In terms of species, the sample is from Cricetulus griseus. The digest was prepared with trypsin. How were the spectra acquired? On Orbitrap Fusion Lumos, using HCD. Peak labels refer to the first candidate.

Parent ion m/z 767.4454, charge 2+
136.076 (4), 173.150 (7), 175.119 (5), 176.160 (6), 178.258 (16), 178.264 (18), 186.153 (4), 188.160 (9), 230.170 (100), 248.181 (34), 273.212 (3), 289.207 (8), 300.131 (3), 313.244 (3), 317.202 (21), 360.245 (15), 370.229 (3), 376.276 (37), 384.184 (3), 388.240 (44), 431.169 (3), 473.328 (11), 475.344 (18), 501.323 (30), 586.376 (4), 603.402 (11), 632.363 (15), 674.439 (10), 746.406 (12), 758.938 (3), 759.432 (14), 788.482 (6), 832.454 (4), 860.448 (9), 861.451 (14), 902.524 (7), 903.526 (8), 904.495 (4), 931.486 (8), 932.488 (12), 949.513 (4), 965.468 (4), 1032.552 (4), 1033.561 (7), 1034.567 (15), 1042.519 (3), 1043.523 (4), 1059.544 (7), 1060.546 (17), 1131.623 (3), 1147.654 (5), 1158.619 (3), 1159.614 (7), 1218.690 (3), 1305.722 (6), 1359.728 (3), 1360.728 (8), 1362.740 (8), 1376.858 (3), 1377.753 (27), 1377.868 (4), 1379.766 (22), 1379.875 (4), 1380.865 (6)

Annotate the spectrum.
mz,ion
230.170,tag ion
289.207,a1
300.131,internal-NNA
317.202,b1
360.245,a2
370.229,b2-18
376.276,y1
388.240,b2
431.169,internal-MNNA
473.328,a3
475.344,y2
501.323,b3
586.376,y3-17
603.402,y3
632.363,b4
674.439,y4
746.406,b5
788.482,y5
832.454,a6
860.448,b6
902.524,y6
903.526,y6 iso1
931.486,b7
1033.561,y7
1042.519,b8-17
1059.544,b8
1158.619,b9

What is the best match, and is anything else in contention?
[+229.1629]-SAIMNNAQVK[+229.1629]
Est. probability: 0.99

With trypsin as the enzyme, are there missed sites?
None.